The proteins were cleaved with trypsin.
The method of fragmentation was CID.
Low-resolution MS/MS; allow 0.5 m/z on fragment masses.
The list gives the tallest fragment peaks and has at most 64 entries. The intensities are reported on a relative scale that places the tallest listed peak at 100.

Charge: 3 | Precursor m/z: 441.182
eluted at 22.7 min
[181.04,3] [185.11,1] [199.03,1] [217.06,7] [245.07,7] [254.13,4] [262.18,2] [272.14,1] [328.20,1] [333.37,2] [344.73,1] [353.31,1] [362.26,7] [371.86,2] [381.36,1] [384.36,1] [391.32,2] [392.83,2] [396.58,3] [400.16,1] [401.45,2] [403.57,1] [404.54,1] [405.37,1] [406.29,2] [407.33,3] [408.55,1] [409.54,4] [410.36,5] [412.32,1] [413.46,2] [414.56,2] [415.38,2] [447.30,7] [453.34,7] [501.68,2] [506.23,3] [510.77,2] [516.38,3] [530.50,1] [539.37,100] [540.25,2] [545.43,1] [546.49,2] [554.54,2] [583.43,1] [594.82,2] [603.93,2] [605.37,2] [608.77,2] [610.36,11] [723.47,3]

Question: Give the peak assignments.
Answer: {"391.32": "y3+ +ESR", "506.23": "y4+ +D", "371.86": "y6++ +HV", "453.34": "y7++ +Y", "510.77": "y8++ +S[+27.9949]", "539.37": "y9++ +G", "245.07": "b2+ +DE", "217.06": "a2+"}

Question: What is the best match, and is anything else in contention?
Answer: DEGS[+27.9949]YHVDESR
Confidence: fairly high, 90%